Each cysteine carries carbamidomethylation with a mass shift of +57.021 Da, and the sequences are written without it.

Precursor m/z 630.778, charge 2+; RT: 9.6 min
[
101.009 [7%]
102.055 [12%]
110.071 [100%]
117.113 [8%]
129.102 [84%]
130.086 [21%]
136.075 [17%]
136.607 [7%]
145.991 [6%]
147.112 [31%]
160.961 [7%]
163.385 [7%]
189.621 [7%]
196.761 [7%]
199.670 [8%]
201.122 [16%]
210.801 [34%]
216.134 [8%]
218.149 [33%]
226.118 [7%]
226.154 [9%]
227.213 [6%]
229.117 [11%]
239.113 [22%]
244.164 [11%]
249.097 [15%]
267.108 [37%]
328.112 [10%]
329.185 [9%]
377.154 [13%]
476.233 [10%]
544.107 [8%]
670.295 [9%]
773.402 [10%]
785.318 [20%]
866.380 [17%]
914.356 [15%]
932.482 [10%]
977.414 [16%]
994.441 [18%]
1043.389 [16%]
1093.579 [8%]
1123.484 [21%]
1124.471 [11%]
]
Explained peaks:
147.112,y1
218.149,y2
476.233,y4
866.380,y7
994.441,y8
1123.484,y9
267.108,b2
670.295,b5
785.318,b6
914.356,b7
129.102,y1-H2O
130.086,y1-NH3
201.122,y2-NH3
977.414,y8-NH3
249.097,b2-H2O
377.154,b3-H2O
239.113,a2
102.055,imm. E
110.071,imm. H
Peptide: HEQFQDEEAK
Reliability: 99%
Runners-up: none
Monoisotopic mass: 1259.5418 Da
Intensity explained: 67%
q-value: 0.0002
Protein: Titin-like isoform X1 (LOC116296175, A0A6P8HUC3)
Position in protein: 672-681
Measured neutral mass: 1259.541 Da
Stretches of unproven order: F4-Q5

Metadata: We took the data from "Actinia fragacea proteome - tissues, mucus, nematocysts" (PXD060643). The sample analysed here came from Actinia fragacea. Sample conditions: extract: SDT buffer protein extract, trypsin digest. Protease for the digest: trypsin. These spectra were measured on Q Exactive HF.